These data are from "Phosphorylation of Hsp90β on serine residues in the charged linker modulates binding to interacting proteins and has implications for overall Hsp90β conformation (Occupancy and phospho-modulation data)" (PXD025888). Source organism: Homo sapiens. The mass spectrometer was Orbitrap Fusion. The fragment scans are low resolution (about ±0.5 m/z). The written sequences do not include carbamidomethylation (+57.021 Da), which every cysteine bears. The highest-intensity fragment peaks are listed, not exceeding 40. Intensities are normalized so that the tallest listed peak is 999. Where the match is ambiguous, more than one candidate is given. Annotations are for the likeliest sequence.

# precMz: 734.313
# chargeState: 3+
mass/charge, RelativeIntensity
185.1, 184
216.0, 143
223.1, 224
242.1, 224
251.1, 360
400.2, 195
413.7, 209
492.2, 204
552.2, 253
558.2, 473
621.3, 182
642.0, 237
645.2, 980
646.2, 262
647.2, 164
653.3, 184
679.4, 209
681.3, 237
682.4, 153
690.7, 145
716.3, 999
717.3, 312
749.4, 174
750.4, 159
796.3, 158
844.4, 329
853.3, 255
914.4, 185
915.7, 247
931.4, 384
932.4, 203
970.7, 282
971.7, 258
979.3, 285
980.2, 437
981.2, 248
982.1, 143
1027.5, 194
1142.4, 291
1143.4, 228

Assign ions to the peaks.
185.1: y1 +R(+10), 242.1: y2 +G, 400.2: y4 +TG, 558.2: y6 +GT, 645.2: y7 +S, 716.3: y8 +A, 844.4: y9 +Q, 931.4: y10 +S, 251.1: b2 +HL, 552.2: b5 +DGE, 681.3: b6 +E, 796.3: b7 +D, 853.3: b8 +G, 1142.4: b11 +SSD, 679.4: b13++ +QS, 980.2: b20++, 914.4: y10-NH3, 223.1: a2, 646.2: y7 M+1, 717.3: y8 M+1, 932.4: y10 M+1, 1143.4: b11 M+1

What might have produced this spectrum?
HLDGEEDGSSDQSQASGTTGGR(+10)
Confidence: 99%

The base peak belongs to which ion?
The peak at m/z 716.3 is y8: the last 8 residues (ASGTTGGR), charge 1+.

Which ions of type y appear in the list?
y1, y2, y4, y6, y7, y8, y9 and y10.

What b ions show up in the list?
b2, b5, b6, b7, b8, b11, b13 and b20.

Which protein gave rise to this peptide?
Melanoma-associated antigen D2 (MAGED2, Q9UNF1), residues 182 to 203.